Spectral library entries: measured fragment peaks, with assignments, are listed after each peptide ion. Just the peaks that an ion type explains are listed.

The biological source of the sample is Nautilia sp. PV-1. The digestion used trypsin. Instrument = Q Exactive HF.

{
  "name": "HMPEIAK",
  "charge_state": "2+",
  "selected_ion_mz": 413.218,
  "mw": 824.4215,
  "data": [[102.055,4,"immonium E"],[110.071,69,"immonium H"],[129.102,45,"y1-H2O"],[130.086,42,"y1-NH3"],[147.113,49,"y1"],[199.108,4,"internal-PE-CO"],[200.139,4,"y2-H2O"],[201.123,4,"y2-NH3"],[215.139,9,"internal-EI-CO"],[218.150,31,"y2"],[227.102,44,"internal-PE"],[241.111,31,"a2"],[243.134,2,"internal-EI"],[269.106,100,"b2"],[331.233,25,"y3"],[340.186,38,"internal-PEI"],[358.143,8,"internal-MPE"],[411.223,18,"internal-PEIA"],[495.201,29,"b4"],[557.329,78,"y5"],[580.288,3,"a5"],[608.285,13,"b5"],[679.323,3,"b6"],[688.369,21,"y6"]]
}
Certainty: very strong, 99%

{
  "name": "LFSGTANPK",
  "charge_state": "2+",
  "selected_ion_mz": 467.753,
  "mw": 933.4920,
  "data": [[120.081,100,"immonium F"],[129.102,48,"y1-H2O"],[130.086,14,"y1-NH3"],[147.113,13,"y1"],[226.155,5,"y2-H2O"],[233.165,80,"a2"],[244.165,35,"y2"],[246.108,3,"internal-SGT"],[261.159,18,"b2"],[341.182,5,"y3-NH3"],[358.209,5,"y3"],[412.219,4,"y4-NH3"],[429.246,9,"y4"],[587.314,21,"y6"],[674.346,96,"y7"],[803.400,5,"y8-H2O"],[821.415,15,"y8"]]
}
Certainty: very strong, 99%

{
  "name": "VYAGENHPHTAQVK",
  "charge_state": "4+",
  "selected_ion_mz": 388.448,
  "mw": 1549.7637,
  "data": [[101.071,5,"immonium Q"],[110.071,11,"immonium H"],[129.066,4,"internal-AG"],[129.102,20,"y1-H2O"],[130.086,11,"y1-NH3"],[136.075,100,"immonium Y"],[147.113,23,"y1"],[187.071,2,"internal-GE"],[200.103,2,"internal-AQ"],[207.113,27,"internal-YA-CO"],[207.123,2,"internal-HP-CO"],[235.107,5,"internal-YA"],[235.119,7,"internal-HP"],[235.144,19,"a2"],[246.181,5,"y2"],[252.109,4,"internal-NH"],[263.138,3,"b2"],[356.228,4,"y3-H2O"],[357.212,3,"y3-NH3"],[390.720,5,"y7^2"],[406.538,1,"y11^3"],[438.172,6,"internal-GENH"],[445.276,4,"y4"],[450.244,2,"y8-H2O^2"],[459.250,2,"y8^2"],[516.273,5,"y9^2"],[535.261,3,"internal-PHTAQ"],[546.325,7,"y5"],[571.785,3,"y10-H2O^2"],[600.296,4,"y11-H2O^2"],[600.791,5,"y11-NH3^2"],[609.304,22,"y11^2"],[634.329,3,"internal-PHTAQV"],[636.311,3,"y12-NH3^2"],[644.821,10,"y12^2"],[683.380,5,"y6"],[762.423,4,"y7-H2O"],[780.435,26,"y7"]]
}
Certainty: very strong, 99%